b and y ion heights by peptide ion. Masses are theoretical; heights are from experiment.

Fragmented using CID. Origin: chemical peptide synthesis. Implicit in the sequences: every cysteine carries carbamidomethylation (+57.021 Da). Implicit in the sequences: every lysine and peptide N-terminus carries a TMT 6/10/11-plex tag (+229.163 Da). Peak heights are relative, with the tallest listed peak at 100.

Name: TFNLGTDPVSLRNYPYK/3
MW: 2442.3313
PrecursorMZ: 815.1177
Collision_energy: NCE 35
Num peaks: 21
331.2179 1 b1
376.2757 4 y1
478.2863 1 b2
592.3292 5 b3
635.3613 1 y8++
636.3918 9 y3
705.4133 4 b4
733.4219 100 y10++
762.4348 3 b5
765.9275 1 b12++
799.4551 3 y4
863.4824 3 b6
869.9699 5 y13++
904.4807 1 b14++
913.4981 4 y5
926.5120 3 y14++
978.5094 65 b7
983.5334 3 y15++
1034.5387 1 b16++
1057.0676 4 y16++
1465.8364 1 y10

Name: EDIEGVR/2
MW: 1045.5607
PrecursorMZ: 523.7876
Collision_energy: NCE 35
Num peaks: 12
175.1190 20 y1
230.6293 8 y4++
331.2088 47 y3
359.2128 9 b1
460.2514 4 y4
474.2397 100 b2
573.3355 89 y5
587.3238 17 b3
688.3624 21 y6
716.3664 68 b4
773.3879 48 b5
872.4563 41 b6

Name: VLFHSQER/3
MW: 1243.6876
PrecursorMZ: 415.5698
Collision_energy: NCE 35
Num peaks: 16
175.1190 9 y1
216.6137 1 y3++
304.1616 5 y2
329.2386 35 b1
363.7286 45 b4++
402.1934 9 y6++
407.2447 25 b5++
432.2201 16 y3
442.3227 25 b2
458.7354 2 y7++
471.2740 7 b6++
519.2521 100 y4
535.7952 15 b7++
589.3911 88 b3
656.3110 10 y5
726.4500 2 b4

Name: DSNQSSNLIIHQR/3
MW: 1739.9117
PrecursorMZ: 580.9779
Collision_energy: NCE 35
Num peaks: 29
175.1190 1 y1
220.6219 7 y3++
277.1639 7 y4++
303.1775 18 y2
333.7059 8 y5++
345.1971 4 b1
390.2480 5 y6++
432.2292 4 b2
440.2365 48 y3
447.2694 5 y7++
490.7854 8 y8++
534.3015 7 y9++
546.2721 12 b3
553.3205 100 y4
666.4045 85 y5
674.3307 27 b4
698.8682 4 y12++
719.8781 22 b11++
761.3627 15 b5
779.4886 15 y6
783.9073 16 b12++
848.3947 11 b6
893.5316 15 y7
962.4377 23 b7
980.5636 7 y8
1067.5956 3 y9
1075.5217 16 b8
1188.6058 5 b9
1301.6898 5 b10

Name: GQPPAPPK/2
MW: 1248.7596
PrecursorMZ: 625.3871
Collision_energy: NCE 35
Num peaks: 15
287.1917 17 b1
376.2757 23 y1
415.2502 83 b2
418.2656 24 y6++
473.3285 15 y2
512.3030 9 b3
570.3813 59 y3
609.3558 4 b4
641.4184 12 y4
680.3929 46 b5
738.4711 13 y5
777.4457 2 b6
835.5239 100 y6
874.4984 3 b7
963.5825 2 y7